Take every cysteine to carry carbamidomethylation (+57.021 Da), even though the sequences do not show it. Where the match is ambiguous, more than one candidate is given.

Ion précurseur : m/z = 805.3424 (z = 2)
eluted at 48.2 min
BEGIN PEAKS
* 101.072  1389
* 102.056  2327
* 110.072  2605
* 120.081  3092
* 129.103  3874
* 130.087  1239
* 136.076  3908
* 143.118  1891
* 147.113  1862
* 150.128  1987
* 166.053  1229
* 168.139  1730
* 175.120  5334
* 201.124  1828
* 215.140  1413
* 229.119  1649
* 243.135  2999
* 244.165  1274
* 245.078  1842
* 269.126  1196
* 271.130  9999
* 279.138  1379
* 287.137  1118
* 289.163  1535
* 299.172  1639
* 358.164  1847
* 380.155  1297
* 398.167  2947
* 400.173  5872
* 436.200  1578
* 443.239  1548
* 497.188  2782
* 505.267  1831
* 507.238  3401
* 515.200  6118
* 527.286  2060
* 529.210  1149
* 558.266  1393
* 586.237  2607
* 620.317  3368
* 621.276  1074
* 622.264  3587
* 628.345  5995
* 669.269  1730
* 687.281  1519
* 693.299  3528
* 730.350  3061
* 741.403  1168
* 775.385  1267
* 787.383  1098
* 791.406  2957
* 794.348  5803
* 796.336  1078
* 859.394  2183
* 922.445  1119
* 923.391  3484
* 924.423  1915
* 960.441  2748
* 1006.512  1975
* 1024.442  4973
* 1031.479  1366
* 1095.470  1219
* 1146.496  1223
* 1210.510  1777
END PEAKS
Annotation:
- y1, 175.120
- y2, 289.163
- y3, 436.200
- y4, 507.238
- y5, 622.264
- y6, 693.299
- y7, 794.348
- y8, 923.391
- y9, 1024.442
- y10, 1095.470
- y11, 1210.510
- b2, 271.130
- b3, 400.173
- b4, 515.200
- b5, 586.237
- b6, 687.281
- y4-64, 443.239
- y5-64, 558.266
- y7-64, 730.350
- y8-64, 859.394
- y9-64, 960.441
- y10-64, 1031.479
- b4-18, 497.188
- b6-18, 669.269
- a2, 243.135
- p-18^2, 796.336
- internal ED, 245.078
- internal LED, 358.164
- imm(E), 102.056
Possible peptides: {"[Formyl]-ELEDATETADAM[Oxidation]NR": "90%"}
Modified residues: formylation on the N-terminus and oxidation on M12
Elemental formula: C62H100N18O30S
Intensity explained: 56%
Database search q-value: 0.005
From protein: Myosin-9 (MYH9, P35579)
Species: Homo sapiens
Measured neutral mass: 1608.670 Da
Residues the ladder does not order: E1-L2

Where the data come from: This sample is of Homo sapiens origin. Sample details: strain: SK-MEL-103; material: cells; treatment: bait: FLAG-S-NRAS Q61R; extract: tandem affinity purification (anti-FLAG then S-protein). The digestion used trypsin. The mass spectrometer used was Q Exactive, with HCD as the fragmentation method.